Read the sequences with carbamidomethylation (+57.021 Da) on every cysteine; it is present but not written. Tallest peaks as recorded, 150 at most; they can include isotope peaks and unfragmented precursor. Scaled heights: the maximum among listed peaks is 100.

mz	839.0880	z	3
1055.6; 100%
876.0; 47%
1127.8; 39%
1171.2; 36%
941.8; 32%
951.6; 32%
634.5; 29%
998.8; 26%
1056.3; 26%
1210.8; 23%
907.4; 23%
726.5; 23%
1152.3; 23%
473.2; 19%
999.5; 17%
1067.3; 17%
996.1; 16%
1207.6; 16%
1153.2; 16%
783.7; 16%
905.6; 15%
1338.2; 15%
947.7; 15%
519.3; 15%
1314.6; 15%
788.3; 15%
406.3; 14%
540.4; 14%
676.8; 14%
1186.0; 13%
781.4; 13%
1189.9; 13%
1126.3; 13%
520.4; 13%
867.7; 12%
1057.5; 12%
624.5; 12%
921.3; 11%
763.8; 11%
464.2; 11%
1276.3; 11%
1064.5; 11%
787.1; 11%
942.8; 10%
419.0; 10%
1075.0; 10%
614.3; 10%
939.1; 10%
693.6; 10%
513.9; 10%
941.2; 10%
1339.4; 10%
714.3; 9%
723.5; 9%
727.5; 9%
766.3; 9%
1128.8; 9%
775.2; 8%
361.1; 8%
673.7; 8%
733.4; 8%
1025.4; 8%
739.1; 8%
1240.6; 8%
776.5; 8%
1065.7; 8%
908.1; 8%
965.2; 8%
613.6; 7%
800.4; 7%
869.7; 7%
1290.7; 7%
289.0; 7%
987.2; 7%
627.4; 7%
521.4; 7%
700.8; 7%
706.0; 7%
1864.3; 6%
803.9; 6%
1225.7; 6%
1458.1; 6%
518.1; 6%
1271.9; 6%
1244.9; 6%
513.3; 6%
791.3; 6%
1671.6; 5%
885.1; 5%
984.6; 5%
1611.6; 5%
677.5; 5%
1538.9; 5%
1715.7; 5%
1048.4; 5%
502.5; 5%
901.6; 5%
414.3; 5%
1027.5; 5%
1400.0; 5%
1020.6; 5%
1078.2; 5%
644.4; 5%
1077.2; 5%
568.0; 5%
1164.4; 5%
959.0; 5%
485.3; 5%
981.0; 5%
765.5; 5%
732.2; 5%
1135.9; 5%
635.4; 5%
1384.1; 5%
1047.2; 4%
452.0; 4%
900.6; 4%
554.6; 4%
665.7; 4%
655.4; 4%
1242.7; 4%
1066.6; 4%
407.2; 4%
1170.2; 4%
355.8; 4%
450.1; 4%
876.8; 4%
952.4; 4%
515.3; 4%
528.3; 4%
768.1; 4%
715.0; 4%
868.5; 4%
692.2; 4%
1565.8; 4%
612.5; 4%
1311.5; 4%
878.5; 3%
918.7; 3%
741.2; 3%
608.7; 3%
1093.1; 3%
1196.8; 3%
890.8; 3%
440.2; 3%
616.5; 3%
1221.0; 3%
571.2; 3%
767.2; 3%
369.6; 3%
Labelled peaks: 406.3 (y3 +CAR); 519.3 (y4 +I); 634.5 (y5 +D); 765.5 (y6 +M); 419.0 (y7++ +A); 951.6 (y8 +D); 1064.5 (y9 +L); 1152.3 (y20++); 627.4 (b6); 984.6 (b9 +VEE); 1210.8 (b11 +LL); 876.0 (b16++); 941.8 (b17++ +M); 999.5 (b18++ +D); 1055.6 (b19++ +I); 1171.2 (b21++ +CA); 616.5 (y5-H2O); 726.5 (b7 or b13++); 407.2 (y3 isotope); 635.4 (y5 isotope); 952.4 (y8 isotope); 1065.7 (y9 isotope)
Assignment: LVPDSDVEELLQILDAMDICAR
Conf.: good, 90%
Mods: only the fixed ones
Elemental formula: C107H179N27O38S2
Intensity explained: 30%
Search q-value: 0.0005
Protein: Death-associated protein kinase 1 (DAPK1, P53355)
Protein's organism: Homo sapiens

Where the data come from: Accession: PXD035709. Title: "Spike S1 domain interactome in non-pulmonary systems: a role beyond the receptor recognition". Species: Homo sapiens. Protease: trypsin. Instrument = LTQ; fragmentation = CID. Fragment masses are of low resolution, good to about 0.5 m/z.